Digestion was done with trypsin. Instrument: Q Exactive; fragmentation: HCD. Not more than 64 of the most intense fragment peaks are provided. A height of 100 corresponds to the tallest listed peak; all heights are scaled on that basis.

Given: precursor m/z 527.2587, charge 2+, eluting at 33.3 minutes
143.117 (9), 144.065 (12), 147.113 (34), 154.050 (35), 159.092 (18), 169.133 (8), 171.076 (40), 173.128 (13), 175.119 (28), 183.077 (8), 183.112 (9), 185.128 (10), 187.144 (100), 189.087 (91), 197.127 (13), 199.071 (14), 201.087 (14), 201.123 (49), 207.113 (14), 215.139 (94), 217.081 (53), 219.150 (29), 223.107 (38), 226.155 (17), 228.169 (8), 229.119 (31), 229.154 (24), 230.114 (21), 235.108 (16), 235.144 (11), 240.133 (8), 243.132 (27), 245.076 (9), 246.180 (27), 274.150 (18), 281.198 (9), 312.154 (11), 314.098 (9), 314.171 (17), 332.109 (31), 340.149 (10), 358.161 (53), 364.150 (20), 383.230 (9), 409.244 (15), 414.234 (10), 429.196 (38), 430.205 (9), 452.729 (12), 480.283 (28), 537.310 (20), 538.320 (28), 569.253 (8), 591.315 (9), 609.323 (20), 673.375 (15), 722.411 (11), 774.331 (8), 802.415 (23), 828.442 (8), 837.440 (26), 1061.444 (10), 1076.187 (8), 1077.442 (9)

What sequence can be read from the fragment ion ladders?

The 2+ precursor ion, m/z 527.2587, has neutral mass 1052.503 Da.

Starting from water plus a proton (19.018), the y series reads from the C-terminus:
y1 147.113: +128.095 = K
y2 246.180: +99.067 = V
y3 409.244: +163.064 = Y
y4 480.283: +71.039 = A
y5 609.323: +129.040 = E
y6 722.411: +113.088 = L/I
y7 837.440: +115.029 = D
From the end of the y ladder to the whole peptide (MH+): 216.07 = a gap that may be D + T, or E + S (this step gives no order)

With a proton (1.007) as the starting point, the b ladder from the N-terminus reads:
b2 217.081: +216.074 = a gap that may be D + T, or E + S (this step gives no order)
b3 332.109: +115.028 = D

Partial sequence: <gap 216.074>DLEAYVK. Each L may be isoleucine.

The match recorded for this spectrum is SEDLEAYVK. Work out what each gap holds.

Gap 216.074 -> SE (216.075)
The whole peptide comes to 1052.503 Da, against 1052.503 measured.

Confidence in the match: 99%
Explained peaks: y1+ at 147.113, a2+ at 189.087, b2-H2O+ at 199.071, b2+ at 217.081, y2-H2O+ at 228.169, y2-NH3+ at 229.154, y2+ at 246.180, b3-H2O+ at 314.098, int. LEA at 314.171, b3+ at 332.109, int. EDL-H2O at 340.149, int. EDL at 358.161, int. EAY at 364.150, y3+ at 409.244, int. DLEA at 429.196, y4+ at 480.283, y5-H2O+ at 591.315, y5+ at 609.323, y6+ at 722.411, y7+ at 837.440